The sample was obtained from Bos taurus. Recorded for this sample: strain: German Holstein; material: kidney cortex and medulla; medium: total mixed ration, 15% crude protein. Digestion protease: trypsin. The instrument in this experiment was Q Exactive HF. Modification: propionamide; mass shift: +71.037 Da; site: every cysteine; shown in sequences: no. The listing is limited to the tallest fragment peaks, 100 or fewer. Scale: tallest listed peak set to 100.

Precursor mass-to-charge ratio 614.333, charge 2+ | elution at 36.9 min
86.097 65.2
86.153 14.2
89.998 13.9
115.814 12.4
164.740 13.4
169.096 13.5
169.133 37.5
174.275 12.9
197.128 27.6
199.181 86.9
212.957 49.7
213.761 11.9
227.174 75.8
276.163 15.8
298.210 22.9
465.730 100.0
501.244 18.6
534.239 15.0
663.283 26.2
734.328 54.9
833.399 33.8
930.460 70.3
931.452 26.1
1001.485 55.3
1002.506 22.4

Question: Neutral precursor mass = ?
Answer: Subtract 1.00728 from the m/z and multiply the result by 2: 1226.651 Da.

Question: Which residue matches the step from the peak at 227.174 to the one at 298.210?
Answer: Gap: 71.036 | Match: alanine (A) | Residue mass: 71.037

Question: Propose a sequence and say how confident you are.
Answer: LIAPVAEEETR
Posterior probability: 99%
Other candidates: none in contention

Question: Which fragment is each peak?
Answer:
y2 +TR	276.163
y4 +EE	534.239
y5 +E	663.283
y6 +A	734.328
y7 +V	833.399
y8 +P	930.460
y8(2+)	465.730
y9 +A	1001.485
y9(2+)	501.244
b2 +LI	227.174
b3 +A	298.210
a2	199.181
int AP	169.096
int PV-28	169.133
int PV	197.128
imm L/I	86.097

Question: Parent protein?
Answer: L-lactate dehydrogenase B chain (LDHB, Q5E9B1), residues 8 to 18.

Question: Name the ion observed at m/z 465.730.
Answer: What appears at m/z 465.730 is y8(2+), namely the last 8 residues (PVAEEETR), charge 2+.

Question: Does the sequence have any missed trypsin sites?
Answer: No.